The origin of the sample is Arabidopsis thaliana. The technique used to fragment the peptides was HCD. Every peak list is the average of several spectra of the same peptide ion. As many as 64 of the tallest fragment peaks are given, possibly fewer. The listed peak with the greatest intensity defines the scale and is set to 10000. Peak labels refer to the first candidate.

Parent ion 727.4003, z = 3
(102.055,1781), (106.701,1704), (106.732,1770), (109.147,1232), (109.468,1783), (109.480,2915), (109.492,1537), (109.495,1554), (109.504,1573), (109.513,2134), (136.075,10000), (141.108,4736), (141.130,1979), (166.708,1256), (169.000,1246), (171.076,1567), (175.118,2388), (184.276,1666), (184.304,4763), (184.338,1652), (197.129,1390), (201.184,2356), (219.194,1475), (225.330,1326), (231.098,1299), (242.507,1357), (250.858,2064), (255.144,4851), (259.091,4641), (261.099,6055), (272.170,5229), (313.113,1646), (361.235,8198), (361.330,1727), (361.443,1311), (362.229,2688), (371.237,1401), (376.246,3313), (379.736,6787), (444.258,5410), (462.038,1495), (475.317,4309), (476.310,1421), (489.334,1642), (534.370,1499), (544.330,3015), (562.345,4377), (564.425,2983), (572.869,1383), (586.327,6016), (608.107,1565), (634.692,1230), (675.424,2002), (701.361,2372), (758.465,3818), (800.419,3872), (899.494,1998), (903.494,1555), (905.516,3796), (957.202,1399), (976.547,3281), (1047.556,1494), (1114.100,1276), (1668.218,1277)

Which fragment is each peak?
E immonium 102.055
Y immonium 136.075
y1 175.118
y2-NH3 255.144
y2 272.170
b1 362.229
y3 371.237
b2 475.317
b3-H2O 544.330
b3 562.345
y5 586.327
b4 675.424
y6 701.361
b5-H2O 758.465
y7 800.419
y8 899.494
b6 905.516
b7 976.547

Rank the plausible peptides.
[iTRAQ8plex]-GLSLTEAAAYVVDQSVPR
Confidence: confident
Other candidates: -